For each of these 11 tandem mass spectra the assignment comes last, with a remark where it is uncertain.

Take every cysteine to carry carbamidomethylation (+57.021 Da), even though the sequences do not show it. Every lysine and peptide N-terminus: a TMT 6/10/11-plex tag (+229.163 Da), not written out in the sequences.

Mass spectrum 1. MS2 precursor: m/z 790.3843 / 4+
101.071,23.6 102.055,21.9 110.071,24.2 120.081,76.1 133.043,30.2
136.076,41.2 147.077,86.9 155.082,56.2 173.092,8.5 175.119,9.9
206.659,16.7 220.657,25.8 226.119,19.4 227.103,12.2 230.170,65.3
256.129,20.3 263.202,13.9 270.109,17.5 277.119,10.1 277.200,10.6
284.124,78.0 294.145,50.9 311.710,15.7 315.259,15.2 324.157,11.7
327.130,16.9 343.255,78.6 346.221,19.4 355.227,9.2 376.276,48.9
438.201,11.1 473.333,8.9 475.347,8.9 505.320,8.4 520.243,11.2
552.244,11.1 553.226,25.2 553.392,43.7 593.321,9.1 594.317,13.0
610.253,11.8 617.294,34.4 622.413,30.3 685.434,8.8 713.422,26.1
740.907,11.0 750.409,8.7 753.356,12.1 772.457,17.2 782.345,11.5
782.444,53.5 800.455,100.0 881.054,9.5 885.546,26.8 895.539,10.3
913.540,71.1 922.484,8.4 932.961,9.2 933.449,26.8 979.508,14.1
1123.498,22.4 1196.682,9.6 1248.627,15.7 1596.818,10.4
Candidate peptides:
1. LPLCSLPGEPGN(deam)GPQTELQRS(ph)PPEFQ (confidence 70%)
2. LPLCSLPGEPGNGPQTELQRS(ph)PPEFQ as its M+1 isotope (confidence 10%)
Matched peaks (first sequence):
imm(Q)	101.07
imm(E)	102.06
imm(F)	120.08
imm(C(cam))	133.04
y1	147.08
int(PG)	155.08
int(PQ)	226.12
int(EP)	227.10
intact tag	230.17
int(PGN(deam))	270.11
y2-NH3	277.12
int(PGE)	284.12
y2	294.15
a1	315.26
int(PPE)	324.16
int(PGN(deam)G)	327.13
b1	343.26
int(PGEPG)	438.20
y4	520.24
int(PGN(deam)GPQ)	552.24
int(PGEPGN(deam))	553.23
b3	553.39
y5	617.29
b4	713.42
a5	772.46
b5-H2O	782.44
b5	800.46
a6	885.55
b6	913.54
y20²⁺	1123.50

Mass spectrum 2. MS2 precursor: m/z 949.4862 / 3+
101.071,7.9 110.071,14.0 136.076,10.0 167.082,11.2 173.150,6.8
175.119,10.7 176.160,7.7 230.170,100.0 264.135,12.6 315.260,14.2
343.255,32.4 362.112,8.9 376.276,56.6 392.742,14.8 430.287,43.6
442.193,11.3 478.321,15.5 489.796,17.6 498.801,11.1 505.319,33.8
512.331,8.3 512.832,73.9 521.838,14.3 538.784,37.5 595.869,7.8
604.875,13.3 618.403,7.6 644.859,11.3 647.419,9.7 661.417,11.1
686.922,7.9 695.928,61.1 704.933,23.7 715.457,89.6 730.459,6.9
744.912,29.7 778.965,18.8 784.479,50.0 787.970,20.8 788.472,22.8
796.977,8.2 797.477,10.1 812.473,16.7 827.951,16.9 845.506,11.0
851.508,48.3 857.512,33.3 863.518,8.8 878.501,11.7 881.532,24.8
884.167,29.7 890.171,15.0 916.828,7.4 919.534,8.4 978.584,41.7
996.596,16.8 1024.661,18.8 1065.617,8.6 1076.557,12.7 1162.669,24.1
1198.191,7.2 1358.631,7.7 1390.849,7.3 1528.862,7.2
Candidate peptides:
1. LSPAKS(ph)PSLS(ph)PSPPS(ph)PIEK (confidence 85%)
2. LSPAKSPS(ph)LS(ph)PSPPS(ph)PIEK (confidence 10%)
Elemental formula: C110[13C]12H206N24[15N]3O43P3
Order not shown by the fragments: P3-K5, S6-S12, P13-S15
Matched peaks (first sequence):
intact tag	230.17
a1	315.26
b1	343.26
int(PPS(ph))	362.11
y1	376.28
y5-H3PO4²⁺	392.74
b2	430.29
b5²⁺	478.32
y7-H3PO4²⁺	489.80
y2	505.32
b6-H3PO4²⁺	512.83
y7²⁺	538.78
b8-H3PO4²⁺	604.88
y3	618.40
b8-H2O²⁺	644.86
b9-H3PO4²⁺	661.42
y4	715.46
b10-H3PO4²⁺	744.91
y5-H3PO4	784.48
y6-H3PO4	881.53
prec-H3PO4³⁺	916.83
y7-H3PO4	978.58
b6-H3PO4	1024.66
y8-H3PO4	1065.62
y7	1076.56
y9-H3PO4	1162.67

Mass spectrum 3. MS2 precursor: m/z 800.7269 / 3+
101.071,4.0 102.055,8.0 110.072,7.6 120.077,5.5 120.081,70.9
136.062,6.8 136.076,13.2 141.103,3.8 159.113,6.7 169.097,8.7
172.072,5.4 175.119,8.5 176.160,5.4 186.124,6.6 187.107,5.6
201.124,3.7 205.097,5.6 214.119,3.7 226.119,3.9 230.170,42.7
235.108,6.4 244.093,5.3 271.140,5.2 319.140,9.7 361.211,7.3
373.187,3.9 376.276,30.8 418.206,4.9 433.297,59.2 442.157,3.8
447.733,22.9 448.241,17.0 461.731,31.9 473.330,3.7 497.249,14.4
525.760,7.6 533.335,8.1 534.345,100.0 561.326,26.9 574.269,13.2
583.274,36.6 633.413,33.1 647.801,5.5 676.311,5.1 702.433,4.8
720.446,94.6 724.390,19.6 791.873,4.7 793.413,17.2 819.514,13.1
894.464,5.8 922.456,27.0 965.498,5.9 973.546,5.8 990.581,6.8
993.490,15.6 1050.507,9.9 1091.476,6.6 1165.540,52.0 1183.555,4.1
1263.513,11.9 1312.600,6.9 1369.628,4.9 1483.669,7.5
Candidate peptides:
1. MSLYS(ph)EAGDFGNVSVTGK (confidence 99%)
Elemental formula: C96[13C]8H165N22[15N]2O36PS
Order not shown by the fragments: S5-A7, G8-D9, G11-N12
Matched peaks:
imm(E)	102.06
imm(F)	120.08
imm(Y)	136.08
int(VS-CO)	159.11
int(VS-H2O)	169.10
int(GN)	172.07
int(NV-CO)	186.12
int(VS)	187.11
int(SL)	201.12
int(FG)	205.10
int(NV)	214.12
intact tag	230.17
int(AGD)	244.09
int(GNV)	271.14
int(FGN)	319.14
b1	361.21
y1	376.28
int(FGNV)	418.21
y2	433.30
b2	448.24
a3	533.34
y3	534.35
b3	561.33
y4	633.41
y5-H2O	702.43
y5	720.45
b4	724.39
b5-H3PO4	793.41
y6	819.51
b6-H3PO4	922.46
y8-NH3	973.55
y8	990.58
b7-H3PO4	993.49
b8-H3PO4	1050.51
b7	1091.48
b9-H3PO4	1165.54
b9	1263.51
b10-H3PO4	1312.60
b11-H3PO4	1369.63
b12-H3PO4	1483.67

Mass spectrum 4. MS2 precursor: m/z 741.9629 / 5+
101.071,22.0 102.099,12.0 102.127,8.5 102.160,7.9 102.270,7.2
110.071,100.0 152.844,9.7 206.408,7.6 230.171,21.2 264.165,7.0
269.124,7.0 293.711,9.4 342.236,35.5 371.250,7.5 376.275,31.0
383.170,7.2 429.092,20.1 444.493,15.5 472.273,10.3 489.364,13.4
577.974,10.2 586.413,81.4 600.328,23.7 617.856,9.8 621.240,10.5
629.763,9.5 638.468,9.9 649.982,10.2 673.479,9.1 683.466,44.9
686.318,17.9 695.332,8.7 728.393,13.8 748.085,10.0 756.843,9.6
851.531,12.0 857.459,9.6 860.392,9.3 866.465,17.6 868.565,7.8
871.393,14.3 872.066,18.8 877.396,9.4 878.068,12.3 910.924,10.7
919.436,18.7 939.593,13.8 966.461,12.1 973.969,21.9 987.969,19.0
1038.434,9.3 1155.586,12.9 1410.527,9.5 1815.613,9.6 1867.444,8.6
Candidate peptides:
1. NQQQQQGNNHTN(deam)GTGHPGNQDSGHAQGPPLK (confidence 75%)
2. NQQQQQGNN(deam)HTNGTGHPGNQDSGHAQGPPLK (confidence 10%)
Matched peaks (first sequence):
imm(Q)	101.07
imm(H)	110.07
intact tag	230.17
int(PGN)	269.12
y3²⁺	293.71
y4²⁺	342.24
y1	376.28
b2	472.27
y2	489.36
y15³⁺	577.97
y3	586.41
b3	600.33
y4	683.47
b10-NH3²⁺	695.33
b4	728.39
y6-NH3	851.53
y15-H2O²⁺	857.46
y15²⁺	866.47
y6	868.57
b23³⁺	877.40
b15-NH3²⁺	910.92
b15²⁺	919.44
y7	939.59
b16²⁺	987.97
b8	1155.59

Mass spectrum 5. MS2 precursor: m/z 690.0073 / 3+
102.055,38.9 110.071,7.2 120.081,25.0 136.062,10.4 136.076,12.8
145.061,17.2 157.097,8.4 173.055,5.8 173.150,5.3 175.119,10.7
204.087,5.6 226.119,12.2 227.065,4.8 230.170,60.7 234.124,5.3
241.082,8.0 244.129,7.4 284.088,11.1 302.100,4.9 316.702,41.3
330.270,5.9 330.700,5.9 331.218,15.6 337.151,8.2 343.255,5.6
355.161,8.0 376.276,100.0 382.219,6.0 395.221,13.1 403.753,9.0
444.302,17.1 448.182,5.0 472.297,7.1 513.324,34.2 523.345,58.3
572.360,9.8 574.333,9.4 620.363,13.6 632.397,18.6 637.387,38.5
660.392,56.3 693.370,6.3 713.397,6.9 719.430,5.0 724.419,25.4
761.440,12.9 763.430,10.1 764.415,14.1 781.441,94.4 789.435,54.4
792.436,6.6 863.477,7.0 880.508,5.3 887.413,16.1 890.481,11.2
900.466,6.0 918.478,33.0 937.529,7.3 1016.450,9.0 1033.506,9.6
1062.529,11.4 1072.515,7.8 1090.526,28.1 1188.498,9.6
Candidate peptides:
1. TLS(ph)FEEN(deam)GVGSNFK (confidence 90%)
Elemental formula: C83[13C]8H141N18[15N]2O32P
Order not shown by the fragments: S3-E5
Matched peaks:
imm(E)	102.06
imm(F)	120.08
int(GS)	145.06
int(GV)	157.10
int(N(deam)G)	173.06
int(VGS-H2O)	226.12
intact tag	230.17
int(VGS)	244.13
int(EN(deam)G-H2O)	284.09
int(EN(deam)G)	302.10
b1	331.22
y1	376.28
y5-H2O²⁺	382.22
b2	444.30
b3-H3PO4	513.32
y2	523.35
y3-NH3	620.36
y3	637.39
b4-H3PO4	660.39
y4	724.42
y5-H2O	763.43
y5-NH3	764.42
y5	781.44
b5-H3PO4	789.44
y6-NH3	863.48
y6	880.51
b5	887.41
b6-H3PO4	918.48
y7	937.53
b6	1016.45
b7-H3PO4	1033.51
b8-H3PO4	1090.53
b8	1188.50

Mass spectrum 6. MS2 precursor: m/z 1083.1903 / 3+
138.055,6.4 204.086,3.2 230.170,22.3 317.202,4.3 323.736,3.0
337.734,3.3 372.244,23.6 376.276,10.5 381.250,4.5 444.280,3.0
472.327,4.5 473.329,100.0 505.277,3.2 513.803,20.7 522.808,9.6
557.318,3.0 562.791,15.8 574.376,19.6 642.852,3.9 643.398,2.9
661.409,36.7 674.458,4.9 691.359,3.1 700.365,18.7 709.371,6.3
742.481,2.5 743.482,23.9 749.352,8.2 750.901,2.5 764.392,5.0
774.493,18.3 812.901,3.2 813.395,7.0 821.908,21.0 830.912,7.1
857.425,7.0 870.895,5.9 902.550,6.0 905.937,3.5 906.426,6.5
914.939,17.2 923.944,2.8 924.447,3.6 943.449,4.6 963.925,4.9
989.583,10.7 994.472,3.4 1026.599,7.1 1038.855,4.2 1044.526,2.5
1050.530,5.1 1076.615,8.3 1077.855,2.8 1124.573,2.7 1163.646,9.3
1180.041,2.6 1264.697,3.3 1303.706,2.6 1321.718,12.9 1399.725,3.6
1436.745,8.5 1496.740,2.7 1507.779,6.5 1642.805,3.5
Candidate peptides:
1. SKS(ph)PADSGNDQDANGTSSSQLSTPK as its M+1 isotope (confidence 99%)
Elemental formula: C121[13C]12H220N34[15N]3O54P
Order not shown by the fragments: S3-A5, S7-D10, Q11-D12, A13-N14
Matched peaks:
intact tag	230.17
b1	317.20
b2²⁺	337.73
b3-H3PO4²⁺	372.24
y1	376.28
y2	473.33
b5²⁺	505.28
b6-H3PO4²⁺	513.80
b7-H3PO4²⁺	557.32
b6²⁺	562.79
y3	574.38
b9-H3PO4²⁺	642.85
y4-H2O	643.40
y4	661.41
b2	674.46
b10-H3PO4²⁺	700.37
y12-H2O²⁺	709.37
b3-H3PO4	743.48
b10²⁺	749.35
b11-H3PO4²⁺	764.39
y5	774.49
b12-H3PO4²⁺	821.91
b13-H3PO4²⁺	857.43
b12²⁺	870.90
y6	902.55
y16-H2O²⁺	923.94
y16-NH3²⁺	924.45
y7	989.58
b6-H3PO4	1026.60
y8	1076.62
b6	1124.57
y9	1163.65
y10	1264.70
y11-H2O	1303.71
y11	1321.72
b10-H3PO4	1399.73
b12-H3PO4	1642.81

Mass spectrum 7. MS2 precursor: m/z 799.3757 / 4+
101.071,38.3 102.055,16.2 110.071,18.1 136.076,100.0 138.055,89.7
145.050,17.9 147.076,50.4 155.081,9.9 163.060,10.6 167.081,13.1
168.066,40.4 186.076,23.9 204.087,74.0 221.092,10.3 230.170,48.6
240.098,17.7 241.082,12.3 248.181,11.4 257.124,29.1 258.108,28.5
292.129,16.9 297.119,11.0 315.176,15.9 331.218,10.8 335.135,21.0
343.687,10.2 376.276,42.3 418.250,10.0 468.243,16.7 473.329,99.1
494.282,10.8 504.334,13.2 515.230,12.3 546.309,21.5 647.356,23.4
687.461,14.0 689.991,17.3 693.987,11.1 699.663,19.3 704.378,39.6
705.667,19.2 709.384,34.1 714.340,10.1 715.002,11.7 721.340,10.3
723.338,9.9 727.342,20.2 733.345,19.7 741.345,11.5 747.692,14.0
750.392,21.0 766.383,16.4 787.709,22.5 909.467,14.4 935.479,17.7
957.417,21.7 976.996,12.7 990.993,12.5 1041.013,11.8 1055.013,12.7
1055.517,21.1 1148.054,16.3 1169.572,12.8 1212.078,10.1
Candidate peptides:
1. TSQTGPSAQQQRPYGYEQGQYGNYQQ as its M+1 isotope (confidence 25%)
2. TSQTGPSAQQQRPYGYEQ(deam)GQYGNYQQ (confidence 15%)
3. TSQTGPSAQQ(deam)QRPYGYEQGQYGNYQQ (confidence 15%)
4. TSQTGPSAQQQ(deam)RPYGYEQGQYGNYQQ (confidence 10%)
Matched peaks (first sequence):
imm(Q)	101.07
imm(E)	102.06
imm(Y)	136.08
y1	147.08
intact tag	230.17
y2-H2O	257.12
y2-NH3	258.11
b1	331.22
int(YGN)	335.14
b2	418.25
b3	546.31
b4	647.36
b5	704.38
b12²⁺	750.39
b17²⁺	1055.01
b17²⁺ iso1	1055.52

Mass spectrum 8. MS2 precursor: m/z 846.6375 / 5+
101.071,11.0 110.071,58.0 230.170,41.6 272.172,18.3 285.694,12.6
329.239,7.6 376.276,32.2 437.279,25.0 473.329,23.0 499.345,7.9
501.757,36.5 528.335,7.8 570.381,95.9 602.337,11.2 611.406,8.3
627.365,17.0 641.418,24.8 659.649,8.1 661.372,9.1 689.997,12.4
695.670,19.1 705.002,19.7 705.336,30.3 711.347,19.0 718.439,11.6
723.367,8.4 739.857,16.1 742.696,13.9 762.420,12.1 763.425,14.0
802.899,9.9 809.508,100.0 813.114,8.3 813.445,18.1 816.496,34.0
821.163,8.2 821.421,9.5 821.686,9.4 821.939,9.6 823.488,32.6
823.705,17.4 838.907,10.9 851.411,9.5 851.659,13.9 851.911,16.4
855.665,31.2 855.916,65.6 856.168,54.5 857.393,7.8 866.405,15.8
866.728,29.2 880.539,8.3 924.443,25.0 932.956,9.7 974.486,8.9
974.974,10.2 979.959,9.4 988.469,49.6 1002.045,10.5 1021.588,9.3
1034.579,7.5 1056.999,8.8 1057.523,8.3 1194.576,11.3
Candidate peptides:
1. GSIDREDGSFQGPTGNQHIY(ph)QPVGKPDPAAPPK as its M+1 isotope (confidence 98%)
Elemental formula: C175[13C]12H291N47[15N]3O59P
Order not shown by the fragments: G1-D4, R5-D7, G8-Q11, P13-T14, G15-N16, P22-V23, G24-K25, P26-D27, P28-A29
Matched peaks:
imm(Q)	101.07
imm(H)	110.07
intact tag	230.17
y3²⁺	285.69
y1	376.28
y2	473.33
b7²⁺	501.76
y3	570.38
b4	602.34
int(PVGK)	611.41
int(GKPD)	627.37
y4	641.42
b18³⁺	705.00
b18³⁺ iso1	705.34
b11²⁺	711.35
y10²⁺	718.44
b12²⁺	739.86
b19³⁺	742.70
y6	809.51
y12²⁺	816.50
int(PVGKPD)	823.49
b20³⁺	823.71
b14²⁺	838.91
b16²⁺	924.44
b17-NH3²⁺	979.96
b17²⁺	988.47
y14²⁺	1002.05
y8	1021.59
b18²⁺	1057.00

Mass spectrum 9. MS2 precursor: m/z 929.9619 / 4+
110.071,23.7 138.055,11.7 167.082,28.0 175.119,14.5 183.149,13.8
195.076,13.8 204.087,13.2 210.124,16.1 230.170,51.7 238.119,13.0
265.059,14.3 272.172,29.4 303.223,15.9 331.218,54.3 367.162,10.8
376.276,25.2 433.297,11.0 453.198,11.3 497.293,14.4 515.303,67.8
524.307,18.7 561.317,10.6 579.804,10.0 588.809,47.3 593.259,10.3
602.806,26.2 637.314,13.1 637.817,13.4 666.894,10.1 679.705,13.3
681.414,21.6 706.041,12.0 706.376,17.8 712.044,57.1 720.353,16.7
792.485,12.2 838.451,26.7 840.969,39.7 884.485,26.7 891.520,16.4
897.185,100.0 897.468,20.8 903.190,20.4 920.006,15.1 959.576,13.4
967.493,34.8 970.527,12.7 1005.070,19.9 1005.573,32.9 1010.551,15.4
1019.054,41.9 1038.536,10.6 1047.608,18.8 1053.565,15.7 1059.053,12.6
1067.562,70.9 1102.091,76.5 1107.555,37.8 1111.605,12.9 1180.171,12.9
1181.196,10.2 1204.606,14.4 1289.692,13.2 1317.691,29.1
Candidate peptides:
1. TPSPPEEAS(ph)PLPS(ph)PTASPNHTLAPASPAPVRPR as its M+1 isotope (confidence 98%)
Elemental formula: C154[13C]4H254N43[15N]O55P2
Order not shown by the fragments: P2-S3, P4-E6, S9-S13, P18-H20, T21-A23, P24-S26, P27-R31
Matched peaks:
imm(H)	110.07
y1	175.12
intact tag	230.17
int(S(ph)P)	265.06
y2	272.17
a1	303.22
b1	331.22
int(PPEE)	453.20
b3-H2O	497.29
b3	515.30
y10²⁺	524.31
y13²⁺	666.89
y20³⁺	679.71
y7	792.49
b6	838.45
y16²⁺	840.97
y17²⁺	884.49
y18²⁺	920.01
b7	967.49
y19²⁺	970.53
y20²⁺	1019.05
b8	1038.54
y10	1047.61
y21-H3PO4²⁺	1053.57
y22-H3PO4²⁺	1102.09
b9-H3PO4	1107.56
b10-H3PO4	1204.61
b11-H3PO4	1317.69

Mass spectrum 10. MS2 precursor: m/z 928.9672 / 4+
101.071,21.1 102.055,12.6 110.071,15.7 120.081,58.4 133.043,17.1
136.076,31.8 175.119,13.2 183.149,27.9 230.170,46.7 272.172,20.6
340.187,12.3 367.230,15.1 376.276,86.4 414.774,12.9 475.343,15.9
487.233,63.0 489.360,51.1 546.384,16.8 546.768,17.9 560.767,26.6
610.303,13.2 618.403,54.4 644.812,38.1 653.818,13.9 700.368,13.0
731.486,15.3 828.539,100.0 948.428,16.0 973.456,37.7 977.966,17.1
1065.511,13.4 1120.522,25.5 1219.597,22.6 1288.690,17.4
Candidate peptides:
1. HGFETGDFVSFSEVQGMVQLN(deam)GCQPIEIK (confidence 75%)
2. HGFETGDFVSFSEVQGMVQLNGCQPIEIK as its M+1 isotope (confidence 5%)
Matched peaks (first sequence):
imm(Q)	101.07
imm(E)	102.06
imm(H)	110.07
imm(F)	120.08
imm(C(cam))	133.04
intact tag	230.17
int(PIE)	340.19
b1	367.23
y1	376.28
y5²⁺	414.77
b7²⁺	487.23
y2	489.36
b8²⁺	560.77
b9²⁺	610.30
y3	618.40
b10-H2O²⁺	644.81
b10²⁺	653.82
b4	700.37
y4	731.49
y5	828.54
b7	973.46
b8	1120.52
b9	1219.60

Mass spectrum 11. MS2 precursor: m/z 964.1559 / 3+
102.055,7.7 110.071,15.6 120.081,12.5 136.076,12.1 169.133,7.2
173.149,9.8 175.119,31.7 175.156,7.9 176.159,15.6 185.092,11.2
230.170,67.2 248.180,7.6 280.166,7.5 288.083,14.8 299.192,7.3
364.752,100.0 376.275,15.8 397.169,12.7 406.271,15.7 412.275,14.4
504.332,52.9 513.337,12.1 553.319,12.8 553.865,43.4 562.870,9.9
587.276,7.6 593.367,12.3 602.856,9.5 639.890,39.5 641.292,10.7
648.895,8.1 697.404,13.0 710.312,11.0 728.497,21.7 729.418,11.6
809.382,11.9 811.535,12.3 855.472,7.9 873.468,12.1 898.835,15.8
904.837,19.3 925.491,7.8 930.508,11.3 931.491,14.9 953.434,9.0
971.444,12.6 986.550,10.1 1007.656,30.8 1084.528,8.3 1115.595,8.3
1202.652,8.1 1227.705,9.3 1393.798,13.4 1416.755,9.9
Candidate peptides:
1. S(ph)LMSVSGIESVNGDVPVT(ph)PVKR as its M+1 isotope (confidence 99%)
Elemental formula: C113[13C]8H209N29[15N]2O43P2S
Order not shown by the fragments: L2-M3, S4-G7, E9-D14, P16-T18, P19-K21
Matched peaks:
imm(E)	102.06
y1	175.12
intact tag	230.17
y4²⁺	364.75
b1	397.17
y5-H3PO4²⁺	406.27
b2-H3PO4	412.28
y7-H3PO4²⁺	504.33
y7²⁺	553.32
y8-H3PO4²⁺	553.87
y8²⁺	602.86
y10-H3PO4²⁺	639.89
b3	641.29
b4-H2O	710.31
y4	728.50
b5-H3PO4	729.42
b5-H2O	809.38
y5-H3PO4	811.54
b7-H3PO4	873.47
b7-H2O	953.43
b7	971.44
b8-H3PO4	986.55
y7-H3PO4	1007.66
b8	1084.53
b9-H3PO4	1115.60

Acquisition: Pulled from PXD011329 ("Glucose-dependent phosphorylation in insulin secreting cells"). Biological source: Rattus norvegicus. Proteolytic enzyme: trypsin. Acquisition instrument: LTQ Orbitrap Elite.